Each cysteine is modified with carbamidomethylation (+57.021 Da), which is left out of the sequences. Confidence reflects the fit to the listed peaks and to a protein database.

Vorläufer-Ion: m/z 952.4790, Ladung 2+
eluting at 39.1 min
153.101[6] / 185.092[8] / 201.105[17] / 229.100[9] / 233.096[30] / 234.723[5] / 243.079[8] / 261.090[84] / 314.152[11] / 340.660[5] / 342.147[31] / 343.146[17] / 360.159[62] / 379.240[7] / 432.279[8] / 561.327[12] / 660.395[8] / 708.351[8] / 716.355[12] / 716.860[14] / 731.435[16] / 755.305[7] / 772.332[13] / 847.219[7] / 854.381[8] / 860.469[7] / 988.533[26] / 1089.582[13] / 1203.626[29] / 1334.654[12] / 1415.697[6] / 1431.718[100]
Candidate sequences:
1. EMVLPMNTGAEAVETAIK 0.99
PTMs: none
Formula: C81H138N20O28S2
Calculated mass: 1902.9431 Da
Matched intensity: 85%
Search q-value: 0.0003
Stretches of unproven order: E1-M2, G9-A10, T15-K18
Peaks accounted for:
  432.279 y4
  561.327 y5
  660.395 y6
  731.435 y7
  860.469 y8
  988.533 y10
  1089.582 y11
  1203.626 y12
  1334.654 y13
  1431.718 y14
  716.355 y14^2
  261.090 b2
  360.159 b3
  243.079 b2-H2O
  342.147 b3-H2O
  233.096 a2
  201.105 internal PM-CO
  229.100 internal PM
  343.146 internal PMN
  716.860 y14^2 isotope

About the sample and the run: Digestion enzyme: trypsin. Spectra from Q Exactive HF, fragmentation method HCD.